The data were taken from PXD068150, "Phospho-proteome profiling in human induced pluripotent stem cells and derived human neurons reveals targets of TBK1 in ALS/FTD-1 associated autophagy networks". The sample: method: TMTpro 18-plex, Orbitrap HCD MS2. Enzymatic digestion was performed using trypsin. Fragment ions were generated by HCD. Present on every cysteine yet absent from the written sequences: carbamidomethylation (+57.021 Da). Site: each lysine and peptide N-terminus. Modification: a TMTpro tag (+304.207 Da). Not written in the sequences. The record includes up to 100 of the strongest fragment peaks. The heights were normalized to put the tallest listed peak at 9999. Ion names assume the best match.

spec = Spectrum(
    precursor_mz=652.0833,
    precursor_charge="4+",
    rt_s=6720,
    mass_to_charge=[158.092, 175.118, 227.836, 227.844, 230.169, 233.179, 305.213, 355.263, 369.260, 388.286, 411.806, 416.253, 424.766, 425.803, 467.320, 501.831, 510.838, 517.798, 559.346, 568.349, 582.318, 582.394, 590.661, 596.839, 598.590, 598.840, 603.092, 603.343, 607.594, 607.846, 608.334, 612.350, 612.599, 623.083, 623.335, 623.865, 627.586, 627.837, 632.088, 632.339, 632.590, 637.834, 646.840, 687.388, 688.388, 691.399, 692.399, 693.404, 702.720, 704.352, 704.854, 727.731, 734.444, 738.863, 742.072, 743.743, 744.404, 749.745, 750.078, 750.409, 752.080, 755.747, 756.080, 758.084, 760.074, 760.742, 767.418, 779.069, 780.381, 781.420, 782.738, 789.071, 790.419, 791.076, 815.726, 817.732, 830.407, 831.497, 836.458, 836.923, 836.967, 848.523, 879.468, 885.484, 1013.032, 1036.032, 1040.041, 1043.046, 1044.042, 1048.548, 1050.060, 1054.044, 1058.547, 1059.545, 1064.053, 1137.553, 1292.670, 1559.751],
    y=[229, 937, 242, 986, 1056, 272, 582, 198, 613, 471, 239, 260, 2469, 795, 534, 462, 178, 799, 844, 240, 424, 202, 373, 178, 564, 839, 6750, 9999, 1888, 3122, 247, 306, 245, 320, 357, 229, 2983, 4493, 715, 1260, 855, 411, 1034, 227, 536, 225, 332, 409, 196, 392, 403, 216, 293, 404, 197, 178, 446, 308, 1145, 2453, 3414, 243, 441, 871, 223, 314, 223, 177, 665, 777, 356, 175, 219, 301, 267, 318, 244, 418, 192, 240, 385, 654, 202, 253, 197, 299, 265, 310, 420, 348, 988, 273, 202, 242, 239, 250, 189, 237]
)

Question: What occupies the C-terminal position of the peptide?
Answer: Arginine (R)

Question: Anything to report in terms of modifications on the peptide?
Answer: Yes, it bears phosphorylation on T3 and phosphorylation on S4.

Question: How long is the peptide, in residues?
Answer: 14 residues long.

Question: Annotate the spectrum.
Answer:
175.118  y(1) +R
848.523  y(5)
424.766  y(5) 2+
517.798  y(7) 2+ +GE
582.318  y(8) 2+ +E
1292.670  y(9) +E
646.840  y(9) 2+
704.352  y(10) 2+ +D
369.260  b(1) 2+ +K
425.803  b(2) 2+ +L
158.092  y(1)-NH3
734.444  y(4)-NH3
831.497  y(5)-NH3
416.253  y(5)-NH3 2+
637.834  y(9)-H2O 2+
738.863  y(11)-H3PO4 2+
467.320  b(3)-H3PO4 2+
608.334  b(5)-H3PO4 2+
830.407  b(9)-H3PO4 2+
627.586  p-H3PO4 4+
305.213  intact tag
627.837  p-H3PO4 4+ iso1
704.854  y(10) 2+ iso1

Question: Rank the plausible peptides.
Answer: KLT(ph)S(ph)DEEGEPSGKR
Est. probability: 0.99

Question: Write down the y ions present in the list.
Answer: y1, y5, y7, y8, y9 and y10.

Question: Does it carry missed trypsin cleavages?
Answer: 2, after K1 and K13.

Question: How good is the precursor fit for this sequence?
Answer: With a calculated m/z of 652.0828, the error comes to +0.8 ppm.